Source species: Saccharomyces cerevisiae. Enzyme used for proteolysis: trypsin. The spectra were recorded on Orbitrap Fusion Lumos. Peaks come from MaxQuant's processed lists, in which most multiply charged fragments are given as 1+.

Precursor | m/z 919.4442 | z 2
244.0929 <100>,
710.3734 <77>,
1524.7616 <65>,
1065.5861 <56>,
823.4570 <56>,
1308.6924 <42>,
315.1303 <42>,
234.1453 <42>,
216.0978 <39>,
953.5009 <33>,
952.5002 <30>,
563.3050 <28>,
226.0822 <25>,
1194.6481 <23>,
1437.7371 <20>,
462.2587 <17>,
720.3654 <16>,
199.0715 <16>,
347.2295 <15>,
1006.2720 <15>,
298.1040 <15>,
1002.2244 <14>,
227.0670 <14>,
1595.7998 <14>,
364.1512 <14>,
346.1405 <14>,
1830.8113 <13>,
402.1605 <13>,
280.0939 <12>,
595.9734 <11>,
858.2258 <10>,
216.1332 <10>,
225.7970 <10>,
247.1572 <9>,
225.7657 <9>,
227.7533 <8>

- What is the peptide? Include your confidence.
  NEASENQLEIFTDISK - almost certain, 99%

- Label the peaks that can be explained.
  m/z 216.0978: a2
m/z 216.1332: y2-H2O
m/z 226.0822: b2-H2O
m/z 227.0670: b2-NH3
m/z 234.1453: y2
m/z 244.0929: b2
m/z 298.1040: b3-NH3
m/z 315.1303: b3
m/z 346.1405: internal-FTD-H2O
m/z 347.2295: y3
m/z 364.1512: internal-FTD
m/z 402.1605: b4
m/z 462.2587: y4
m/z 563.3050: y5
m/z 710.3734: y6
m/z 823.4570: y7
m/z 952.5002: y8
m/z 953.5009: y8 M+1
m/z 1065.5861: y9

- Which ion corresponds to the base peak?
  m/z 244.0929 represents b2, namely the first 2 residues (NE), charge 1+.

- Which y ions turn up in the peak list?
  y2, y3, y4, y5, y6, y7, y8 and y9.

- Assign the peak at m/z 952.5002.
  Ion: y8. m/z: 952.5002. Corresponds to the last 8 residues (EIFTDISK), charge 1+.